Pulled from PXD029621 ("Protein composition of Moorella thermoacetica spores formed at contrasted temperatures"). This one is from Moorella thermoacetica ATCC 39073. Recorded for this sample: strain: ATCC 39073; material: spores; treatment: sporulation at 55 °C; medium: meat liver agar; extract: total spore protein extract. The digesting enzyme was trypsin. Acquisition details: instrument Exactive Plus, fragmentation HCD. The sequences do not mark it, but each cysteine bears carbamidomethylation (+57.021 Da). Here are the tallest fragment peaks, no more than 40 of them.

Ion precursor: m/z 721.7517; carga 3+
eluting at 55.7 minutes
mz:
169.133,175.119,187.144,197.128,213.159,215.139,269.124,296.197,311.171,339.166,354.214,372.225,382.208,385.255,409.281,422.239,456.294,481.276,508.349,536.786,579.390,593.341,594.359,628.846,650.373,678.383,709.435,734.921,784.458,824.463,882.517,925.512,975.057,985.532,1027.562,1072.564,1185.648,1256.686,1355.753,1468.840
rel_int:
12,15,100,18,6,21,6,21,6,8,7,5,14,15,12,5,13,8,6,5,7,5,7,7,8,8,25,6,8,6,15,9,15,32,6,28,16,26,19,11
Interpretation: TLGGAPVVIVALSPTHGHPALR, confident
PTMs: none
Chemical formula: C98H163N29O26
Calculated monoisotopic mass: 2162.2324 Da
Cleavages seen: 12 of 21
From protein: Nitroreductase (Moth_1834, Q2RHF5)
Position in protein: 89-110
Measured neutral mass: 2162.233 Da
Residues the ladder does not order: T1-L2, G3-A5, P6-V7, P14-H16, G17-H18, P19-L21
What each peak is: 175.119 y1, 187.144 a2, 197.128 b2-H2O, 213.159 int(VI), 215.139 b2, 296.197 int(PVV), 311.171 b4-H2O, 382.208 b5-H2O, 409.281 int(PVVI), 456.294 y4, 508.349 int(PVVIV), 536.786 y10^2, 579.390 int(PVVIVA), 628.846 y12^2, 650.373 y6, 678.383 y13^2, 734.921 y14^2, 784.458 y15^2, 882.517 y17^2, 975.057 y20^2, 985.532 y9, 1072.564 y10, 1185.648 y11, 1256.686 y12, 1355.753 y13, 1468.840 y14